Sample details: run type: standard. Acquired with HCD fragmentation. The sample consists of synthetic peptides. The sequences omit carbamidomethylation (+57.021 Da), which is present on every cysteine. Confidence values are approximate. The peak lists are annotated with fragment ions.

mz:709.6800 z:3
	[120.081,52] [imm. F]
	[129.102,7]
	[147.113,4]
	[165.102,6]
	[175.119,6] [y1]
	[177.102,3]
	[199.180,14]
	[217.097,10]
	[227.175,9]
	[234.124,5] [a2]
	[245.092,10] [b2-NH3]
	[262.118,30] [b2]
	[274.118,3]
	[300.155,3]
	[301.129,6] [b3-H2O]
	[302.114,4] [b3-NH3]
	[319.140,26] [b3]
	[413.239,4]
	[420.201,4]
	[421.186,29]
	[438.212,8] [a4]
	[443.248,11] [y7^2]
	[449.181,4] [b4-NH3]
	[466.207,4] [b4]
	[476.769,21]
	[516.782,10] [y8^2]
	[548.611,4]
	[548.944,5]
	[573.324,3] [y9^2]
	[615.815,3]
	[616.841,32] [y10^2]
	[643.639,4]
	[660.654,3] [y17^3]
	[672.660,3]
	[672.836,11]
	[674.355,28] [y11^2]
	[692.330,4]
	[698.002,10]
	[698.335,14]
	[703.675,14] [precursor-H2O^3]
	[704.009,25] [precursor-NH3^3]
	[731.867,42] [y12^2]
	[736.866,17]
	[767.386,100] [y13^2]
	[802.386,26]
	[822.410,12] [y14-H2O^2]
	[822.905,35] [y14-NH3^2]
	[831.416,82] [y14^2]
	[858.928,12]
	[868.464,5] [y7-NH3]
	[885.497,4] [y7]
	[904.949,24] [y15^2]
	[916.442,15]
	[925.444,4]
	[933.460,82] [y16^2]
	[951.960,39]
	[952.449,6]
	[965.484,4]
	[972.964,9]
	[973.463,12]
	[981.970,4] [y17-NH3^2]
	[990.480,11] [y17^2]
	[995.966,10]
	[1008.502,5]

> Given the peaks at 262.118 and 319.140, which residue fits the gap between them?
The separation is 57.022, consistent with glycine (G) at residue mass 57.021.

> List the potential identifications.
FNGFQADDSIFPTEIRNR - 0.99